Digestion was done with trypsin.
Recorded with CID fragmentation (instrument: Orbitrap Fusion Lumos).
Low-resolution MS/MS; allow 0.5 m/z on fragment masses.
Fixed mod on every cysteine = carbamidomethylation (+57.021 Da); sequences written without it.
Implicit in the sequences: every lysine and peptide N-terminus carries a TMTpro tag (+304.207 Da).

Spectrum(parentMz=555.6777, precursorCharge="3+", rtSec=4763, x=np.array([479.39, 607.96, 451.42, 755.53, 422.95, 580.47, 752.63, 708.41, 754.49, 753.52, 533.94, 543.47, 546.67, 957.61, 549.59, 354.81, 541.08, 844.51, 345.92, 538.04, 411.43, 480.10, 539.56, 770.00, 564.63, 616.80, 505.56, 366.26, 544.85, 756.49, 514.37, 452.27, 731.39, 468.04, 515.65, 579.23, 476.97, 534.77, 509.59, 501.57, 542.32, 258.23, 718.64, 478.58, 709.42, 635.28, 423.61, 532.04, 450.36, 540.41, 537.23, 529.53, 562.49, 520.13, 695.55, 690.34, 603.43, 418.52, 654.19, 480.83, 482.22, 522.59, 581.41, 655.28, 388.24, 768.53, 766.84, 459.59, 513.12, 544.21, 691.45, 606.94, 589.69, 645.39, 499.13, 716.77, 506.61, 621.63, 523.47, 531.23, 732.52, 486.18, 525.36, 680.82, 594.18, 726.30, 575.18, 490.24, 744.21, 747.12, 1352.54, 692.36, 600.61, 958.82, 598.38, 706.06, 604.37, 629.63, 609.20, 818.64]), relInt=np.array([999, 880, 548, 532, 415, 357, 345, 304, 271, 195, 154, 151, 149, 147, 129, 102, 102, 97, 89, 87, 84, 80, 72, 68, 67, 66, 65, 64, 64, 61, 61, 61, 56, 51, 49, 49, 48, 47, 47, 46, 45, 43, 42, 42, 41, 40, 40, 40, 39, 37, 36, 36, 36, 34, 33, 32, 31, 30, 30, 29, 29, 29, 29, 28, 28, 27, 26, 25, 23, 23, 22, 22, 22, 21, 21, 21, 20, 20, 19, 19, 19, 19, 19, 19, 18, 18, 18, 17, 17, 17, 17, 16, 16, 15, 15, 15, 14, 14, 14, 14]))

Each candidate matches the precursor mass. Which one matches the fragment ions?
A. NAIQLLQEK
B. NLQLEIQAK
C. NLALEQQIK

A - NAIQLLQEK. b and y ions matched: 12 for A, 3 for B and 6 for C.

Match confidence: 0.99
Interpreted peaks: 479.39 -> b6 2+, 607.96 -> b8 2+, 451.42 -> y1, 422.95 -> b5 2+, 580.47 -> y2, 708.41 -> y3, 543.47 -> b7 2+, 957.61 -> b6, 549.59 -> prec-H2O 3+, 354.81 -> y3 2+, 844.51 -> b5, 411.43 -> y4 2+, 366.26 -> b4 2+, 452.27 -> y1 isotope, 731.39 -> b4, 468.04 -> y5 2+, 709.42 -> y3 isotope, 532.04 -> y6 2+, 603.43 -> b3, 581.41 -> y2 isotope, 732.52 -> b4 isotope, 604.37 -> b3 isotope